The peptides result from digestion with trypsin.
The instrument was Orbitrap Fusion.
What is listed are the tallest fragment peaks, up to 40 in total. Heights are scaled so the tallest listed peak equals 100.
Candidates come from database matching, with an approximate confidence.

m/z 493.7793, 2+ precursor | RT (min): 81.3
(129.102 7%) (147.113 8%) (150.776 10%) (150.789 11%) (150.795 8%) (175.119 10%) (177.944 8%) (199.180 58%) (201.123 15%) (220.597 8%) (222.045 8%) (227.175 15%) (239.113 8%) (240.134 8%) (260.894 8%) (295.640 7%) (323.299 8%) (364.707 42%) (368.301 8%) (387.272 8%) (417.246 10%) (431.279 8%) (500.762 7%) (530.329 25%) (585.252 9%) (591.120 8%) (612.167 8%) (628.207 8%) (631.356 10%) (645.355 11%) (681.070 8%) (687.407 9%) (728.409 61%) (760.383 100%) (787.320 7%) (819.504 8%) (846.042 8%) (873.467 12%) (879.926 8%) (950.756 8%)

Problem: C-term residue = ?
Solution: Arginine (R)

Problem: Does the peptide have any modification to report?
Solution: Negative.

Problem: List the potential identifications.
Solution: LIDDLLER
Confidence: secure, 99%

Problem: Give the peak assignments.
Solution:
760.38 y(6)
199.18 a(2)
530.33 y(4)
227.18 b(2)
873.47 y(7)
645.36 y(5)
417.25 y(3)
175.12 y(1)

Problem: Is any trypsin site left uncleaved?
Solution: No missed cleavages.

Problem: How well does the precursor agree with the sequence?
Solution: The mass error is -0.4 ppm, as the calculated m/z is 493.7795.

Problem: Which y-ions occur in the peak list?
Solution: y1, y3, y4, y5, y6 and y7.

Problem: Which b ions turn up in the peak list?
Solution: b2.